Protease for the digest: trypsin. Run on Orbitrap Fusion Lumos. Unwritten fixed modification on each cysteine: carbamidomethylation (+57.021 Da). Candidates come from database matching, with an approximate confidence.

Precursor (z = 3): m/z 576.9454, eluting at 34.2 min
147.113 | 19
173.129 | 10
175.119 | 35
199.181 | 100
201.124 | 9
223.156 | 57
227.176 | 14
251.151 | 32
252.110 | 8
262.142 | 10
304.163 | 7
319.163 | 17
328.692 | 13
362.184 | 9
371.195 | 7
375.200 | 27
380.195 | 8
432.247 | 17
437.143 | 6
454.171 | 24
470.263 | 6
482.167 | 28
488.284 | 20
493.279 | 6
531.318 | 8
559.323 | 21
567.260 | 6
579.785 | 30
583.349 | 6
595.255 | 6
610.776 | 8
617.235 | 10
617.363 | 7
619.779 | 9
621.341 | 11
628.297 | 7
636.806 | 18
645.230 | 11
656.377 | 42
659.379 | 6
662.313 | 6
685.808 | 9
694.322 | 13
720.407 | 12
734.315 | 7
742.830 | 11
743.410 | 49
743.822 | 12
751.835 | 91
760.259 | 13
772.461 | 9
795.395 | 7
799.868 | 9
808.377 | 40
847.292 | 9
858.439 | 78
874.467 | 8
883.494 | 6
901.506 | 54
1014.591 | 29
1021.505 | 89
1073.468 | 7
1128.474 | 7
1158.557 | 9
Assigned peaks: 175.119: y1 | 304.163: y2 | 375.200: y3 | 488.284: y4 | 559.323: y5 | 656.377: y6 | 328.692: y6 2+ | 743.410: y7 | 858.439: y8 | 1021.505: y9 | 1158.557: y10 | 579.785: y10 2+ | 636.806: y11 2+ | 694.322: y12 2+ | 751.835: y13 2+ | 808.377: y14 2+ | 227.176: b2 | 1073.468: b9 | 628.297: y11-NH3 2+ | 685.808: y12-NH3 2+ | 742.830: y13-H2O 2+ | 799.868: y14-NH3 2+ | 199.181: a2 | 252.110: int NH | 482.167: int DN(deam)NH
Sequence: LIDN(deam)NHYDSPAIAER
P(correct): 95%
Mods: deamidation on N4; Formula: C74H113N21O27; Mass error: +1.7 ppm; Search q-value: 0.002; Neutral mass: 1727.814 Da